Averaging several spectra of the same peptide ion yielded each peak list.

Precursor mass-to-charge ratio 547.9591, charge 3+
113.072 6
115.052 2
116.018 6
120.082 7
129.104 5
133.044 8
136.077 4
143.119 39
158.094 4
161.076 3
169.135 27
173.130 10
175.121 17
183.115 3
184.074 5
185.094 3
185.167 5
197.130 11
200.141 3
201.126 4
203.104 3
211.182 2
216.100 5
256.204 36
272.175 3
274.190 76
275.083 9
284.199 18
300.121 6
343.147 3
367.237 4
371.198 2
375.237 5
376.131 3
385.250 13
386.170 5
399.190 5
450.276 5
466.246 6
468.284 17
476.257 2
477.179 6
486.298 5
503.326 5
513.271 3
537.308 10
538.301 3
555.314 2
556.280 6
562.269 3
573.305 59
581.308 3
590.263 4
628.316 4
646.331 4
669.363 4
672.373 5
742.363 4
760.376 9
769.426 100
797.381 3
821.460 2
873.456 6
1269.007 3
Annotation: 175.121 = y(1), 274.190 = y(2), 476.257 = y(4), 573.305 = y(5), 672.373 = y(6), 769.426 = y(7), 284.199 = b(2), 385.250 = b(3), 486.298 = b(4), 646.331 = b(5), 760.376 = b(6), 873.456 = b(7), 158.094 = y(1)-NH3, 556.280 = y(5)-NH3, 367.237 = b(3)-H2O, 468.284 = b(4)-H2O, 628.316 = b(5)-H2O, 742.363 = b(6)-H2O, 143.119 = a(1), 256.204 = a(2), 169.135 = int. PV-CO, 185.094 = int. PS, 197.130 = int. PV, 203.104 = int. TT, 275.083 = int. C[Carbamidomethyl]N, 300.121 = int. PSD, 376.131 = int. TC[Carbamidomethyl]N, 399.190 = int. VPSD, 477.179 = int. TTC[Carbamidomethyl]N, 133.044 = immonium C(cam)
Proposed peptide: [Carbamidomethyl]-LLTTC[Carbamidomethyl]NIPVPSDVR
Reliability: 99%
Calculated mass: 1640.8556 Da; Share of listed intensity explained: 78%; Source protein: Phosphoglycerate kinase (pgk, P0A799); Taxon: Escherichia coli; Stretches of unproven order: L1-L2, S11-D12

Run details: The analysed material came from Escherichia coli. Note that fragmentation was by HCD.